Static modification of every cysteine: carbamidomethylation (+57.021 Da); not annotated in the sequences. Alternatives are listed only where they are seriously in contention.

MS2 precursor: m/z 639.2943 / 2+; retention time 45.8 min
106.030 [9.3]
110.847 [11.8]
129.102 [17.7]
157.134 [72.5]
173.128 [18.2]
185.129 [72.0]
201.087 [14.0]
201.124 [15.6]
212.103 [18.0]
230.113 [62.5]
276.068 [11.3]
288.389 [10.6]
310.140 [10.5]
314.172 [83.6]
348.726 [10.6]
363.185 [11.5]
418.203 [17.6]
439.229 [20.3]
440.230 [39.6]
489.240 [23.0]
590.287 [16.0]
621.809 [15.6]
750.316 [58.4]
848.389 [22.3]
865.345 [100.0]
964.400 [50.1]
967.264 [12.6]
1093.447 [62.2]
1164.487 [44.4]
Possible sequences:
1) IAEVDCTAERN (firm)
PTMs: only the fixed ones | Theoretical neutral mass: 1276.5718 Da | Matched intensity: 66% | Backbone bonds with an ion: 8 of 10 | Protein's organism: Homo sapiens | Precursor neutral mass: 1276.574 Da
Peaks accounted for:
- a2, 157.134
- b2, 185.129
- int AE, 201.087
- b3, 314.172
- y3, 418.203
- y4, 489.240
- y5, 590.287
- y6, 750.316
- y7, 865.345
- y8, 964.400
- y9, 1093.447
- y10, 1164.487

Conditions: organism=Homo sapiens. The sample: material: colorectal tissue, microdissected cells (FFPE); clinical group: normal mucosa. Frag. method: HCD.